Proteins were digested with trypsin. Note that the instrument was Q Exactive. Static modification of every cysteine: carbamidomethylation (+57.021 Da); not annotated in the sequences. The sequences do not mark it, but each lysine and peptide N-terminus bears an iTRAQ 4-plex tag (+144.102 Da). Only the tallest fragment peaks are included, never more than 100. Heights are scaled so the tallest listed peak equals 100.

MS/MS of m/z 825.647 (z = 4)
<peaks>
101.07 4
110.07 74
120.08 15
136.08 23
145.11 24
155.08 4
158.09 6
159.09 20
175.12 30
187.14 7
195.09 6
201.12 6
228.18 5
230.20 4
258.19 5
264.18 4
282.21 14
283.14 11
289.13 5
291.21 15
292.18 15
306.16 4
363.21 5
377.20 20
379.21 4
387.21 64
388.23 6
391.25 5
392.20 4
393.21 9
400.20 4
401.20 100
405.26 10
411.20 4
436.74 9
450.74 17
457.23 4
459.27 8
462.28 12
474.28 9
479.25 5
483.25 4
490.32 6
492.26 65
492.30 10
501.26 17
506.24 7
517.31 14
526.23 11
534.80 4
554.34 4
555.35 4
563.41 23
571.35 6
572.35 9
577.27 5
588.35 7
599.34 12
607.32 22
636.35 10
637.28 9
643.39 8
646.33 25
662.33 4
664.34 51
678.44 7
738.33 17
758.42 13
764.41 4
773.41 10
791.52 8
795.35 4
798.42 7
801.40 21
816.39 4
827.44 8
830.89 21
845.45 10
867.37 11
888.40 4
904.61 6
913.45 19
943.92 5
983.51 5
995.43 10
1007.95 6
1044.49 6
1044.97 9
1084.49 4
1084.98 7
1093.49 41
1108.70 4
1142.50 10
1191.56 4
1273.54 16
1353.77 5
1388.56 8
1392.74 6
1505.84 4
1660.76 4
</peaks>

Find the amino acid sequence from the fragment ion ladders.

The 4+ precursor at m/z 825.647 corresponds to a neutral mass of 3298.559 Da.

y series (read from the C-terminus; start 19.018, water plus a proton):
y1 175.12: +156.10 = R
y2 306.16: +131.04 = M
y3 377.20: +71.04 = A
y4 506.24: +129.04 = E
y5 637.28: +131.04 = M
y6 738.33: +101.05 = T
y7 867.37: +129.04 = E
y8 995.43: +128.06 = Q
y9 1142.50: +147.07 = F
y10 1273.54: +131.04 = M
y11 1388.56: +115.02 = D
y12 1660.76: +272.20 = K(+144.10)
Last y ion to whole peptide (MH+): 1638.81 = residues not identified by this step

Take a proton (1.007) as the start and read the b series from the N-terminus:
b1 292.18: +291.17 = F with the terminal +144.10
b2 405.26: +113.08 = L/I
b3 492.30: +87.04 = S
b4 607.32: +115.02 = tentatively D
b5 664.34: +57.02 = G
b6 801.40: +137.06 = H

Given the precursor mass, the b ion at 801.40 and the y ion at 1660.76 break bonds that are 838.41 apart: residues not identified by this step

What the steps support is FLS[gap 115.02]GH[gap 838.41]KDMFQETMEAMR; they leave the rest open. I and L are not distinguished.

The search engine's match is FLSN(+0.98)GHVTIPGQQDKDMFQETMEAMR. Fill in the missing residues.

115.02: N(+0.98), 115.027 by calculation
838.41: VTIPGQQD, 838.418 by calculation
The whole peptide comes to 3298.566 Da, against 3298.559 measured.

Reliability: confident, 99%
Explained peaks: 101.07 immonium Q; 110.07 immonium H; 120.08 immonium F; 145.11 intact tag; 155.08 internal PG; 158.09 y1-NH3; 175.12 y1; 195.09 internal GH; 201.12 internal LS; 264.18 a1; 283.14 internal PGQ; 289.13 y2-NH3; 292.18 b1; 306.16 y2; 377.20 y3; 388.23 internal DK; 392.20 b6-H2O++; 401.20 b6++; 405.26 b2; 411.20 internal PGQQ; 450.74 b7++; 474.28 b3-H2O; 492.26 b8-H2O++; 492.30 b3; 501.26 b8++; 506.24 y4; 526.23 internal PGQQD; 607.32 b4; 636.35 a5; 637.28 y5; 646.33 b5-H2O; 664.34 b5; 738.33 y6; 773.41 a6; 798.42 internal PGQQDK; 801.40 b6; 830.89 y12++; 867.37 y7; 888.40 y13++; 943.92 y14-NH3++; 983.51 b8-H2O; 995.43 y8; 1007.95 y15-NH3++; 1044.97 y16++; 1084.49 y17-H2O++; 1084.98 y17-NH3++; 1093.49 y17++; 1142.50 y9; 1191.56 y19-H2O++; 1273.54 y10; 1388.56 y11; 1660.76 y12